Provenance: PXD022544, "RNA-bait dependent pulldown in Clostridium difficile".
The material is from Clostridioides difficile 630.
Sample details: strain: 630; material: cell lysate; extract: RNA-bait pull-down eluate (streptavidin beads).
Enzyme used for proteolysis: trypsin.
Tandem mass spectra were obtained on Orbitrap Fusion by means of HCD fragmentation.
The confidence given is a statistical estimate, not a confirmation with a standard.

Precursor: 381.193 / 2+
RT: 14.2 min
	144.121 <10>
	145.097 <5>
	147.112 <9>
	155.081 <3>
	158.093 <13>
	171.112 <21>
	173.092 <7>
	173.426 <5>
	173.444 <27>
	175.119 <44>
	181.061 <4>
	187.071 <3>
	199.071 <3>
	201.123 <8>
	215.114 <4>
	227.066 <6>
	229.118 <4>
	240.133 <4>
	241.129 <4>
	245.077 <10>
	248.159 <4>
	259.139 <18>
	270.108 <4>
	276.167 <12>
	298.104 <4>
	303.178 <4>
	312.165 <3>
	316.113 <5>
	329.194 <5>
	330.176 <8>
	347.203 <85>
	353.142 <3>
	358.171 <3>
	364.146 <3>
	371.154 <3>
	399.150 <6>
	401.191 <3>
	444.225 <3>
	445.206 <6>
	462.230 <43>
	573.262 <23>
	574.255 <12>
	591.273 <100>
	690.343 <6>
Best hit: AVEDATR, probability 0.99
Modifications: none; Molecular formula: C30H52N10O13; Monoisotopic mass: 760.3715 Da; Intensity explained: 79%; Cleavages seen: 6 of 6; Source protein: Cell shape-determining protein MreB (mreB1, Q18CM0); Location: 116-122; Species: Clostridioides difficile; Neutral mass: 760.371 Da; Residues whose order the peaks leave open: none
Peak labels:
	144.121 <10> none
	145.097 <5> internal AT-CO
	147.112 <9> none
	155.081 <3> internal AT-H2O
	158.093 <13> y(1)-NH3
	171.112 <21> b(2)
	173.092 <7> internal AT
	173.426 <5> none
	173.444 <27> none
	175.119 <44> y(1)
	181.061 <4> none
	187.071 <3> internal DA
	199.071 <3> none
	201.123 <8> internal VE-CO
	215.114 <4> none
	227.066 <6> internal ED-H2O
	229.118 <4> internal VE
	240.133 <4> none
	241.129 <4> none
	245.077 <10> internal ED
	248.159 <4> none
	259.139 <18> y(2)-NH3
	270.108 <4> none
	276.167 <12> y(2)
	298.104 <4> internal EDA-H2O
	303.178 <4> none
	312.165 <3> none
	316.113 <5> internal EDA
	329.194 <5> y(3)-H2O
	330.176 <8> y(3)-NH3
	347.203 <85> y(3)
	353.142 <3> none
	358.171 <3> none
	364.146 <3> none
	371.154 <3> none
	399.150 <6> none
	401.191 <3> none
	444.225 <3> y(4)-H2O
	445.206 <6> y(4)-NH3
	462.230 <43> y(4)
	573.262 <23> y(5)-H2O
	574.255 <12> none
	591.273 <100> y(5)
	690.343 <6> y(6)